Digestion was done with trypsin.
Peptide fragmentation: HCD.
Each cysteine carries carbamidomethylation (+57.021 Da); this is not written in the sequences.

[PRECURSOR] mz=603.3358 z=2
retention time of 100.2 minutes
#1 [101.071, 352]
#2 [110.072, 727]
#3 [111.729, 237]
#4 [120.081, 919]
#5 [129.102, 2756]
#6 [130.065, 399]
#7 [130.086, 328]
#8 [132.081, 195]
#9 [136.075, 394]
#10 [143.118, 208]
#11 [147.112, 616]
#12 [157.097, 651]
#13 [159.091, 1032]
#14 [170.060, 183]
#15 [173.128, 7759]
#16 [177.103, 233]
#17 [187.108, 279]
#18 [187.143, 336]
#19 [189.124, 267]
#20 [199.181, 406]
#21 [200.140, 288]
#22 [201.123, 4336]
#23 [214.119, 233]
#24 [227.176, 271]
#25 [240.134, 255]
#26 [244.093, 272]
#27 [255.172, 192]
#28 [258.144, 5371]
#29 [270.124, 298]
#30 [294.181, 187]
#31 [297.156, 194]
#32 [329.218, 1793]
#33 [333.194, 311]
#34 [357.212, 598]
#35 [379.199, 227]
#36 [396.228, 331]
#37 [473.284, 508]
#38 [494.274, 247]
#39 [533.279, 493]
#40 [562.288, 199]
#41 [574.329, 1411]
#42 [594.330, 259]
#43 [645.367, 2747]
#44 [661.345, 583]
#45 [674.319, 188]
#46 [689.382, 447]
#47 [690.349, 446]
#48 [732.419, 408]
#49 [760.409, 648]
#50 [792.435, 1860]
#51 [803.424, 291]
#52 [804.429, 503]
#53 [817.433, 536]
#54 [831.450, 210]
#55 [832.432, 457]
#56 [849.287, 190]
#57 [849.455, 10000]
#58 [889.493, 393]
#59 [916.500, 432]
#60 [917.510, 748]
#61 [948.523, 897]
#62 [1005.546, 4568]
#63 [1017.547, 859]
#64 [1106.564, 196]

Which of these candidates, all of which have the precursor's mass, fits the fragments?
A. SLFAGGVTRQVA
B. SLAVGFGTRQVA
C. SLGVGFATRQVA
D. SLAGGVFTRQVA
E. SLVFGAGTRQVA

Choose C, SLGVGFATRQVA. Number of matched b and y ions: 8 for A, 7 for B, 13 for C, 7 for D and 7 for E.

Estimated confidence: very strong, 99%
Identified fragments:
- 101.07: Imm-Q
- 120.08: Imm-F
- 129.10: int GV-28
- 157.10: int GV
- 173.13: a2
- 189.12: y2
- 201.12: b2
- 214.12: int GVG
- 240.13: b3-18
- 258.14: b3
- 329.22: a4
- 357.21: b4
- 473.28: y4
- 494.27: y10-18^2
- 574.33: y5
- 594.33: precursor-18^2
- 645.37: y6
- 792.44: y7
- 831.45: y8-18
- 832.43: y8-17
- 849.46: y8
- 889.49: b9
- 948.52: y9
- 1005.55: y10
- 1017.55: b10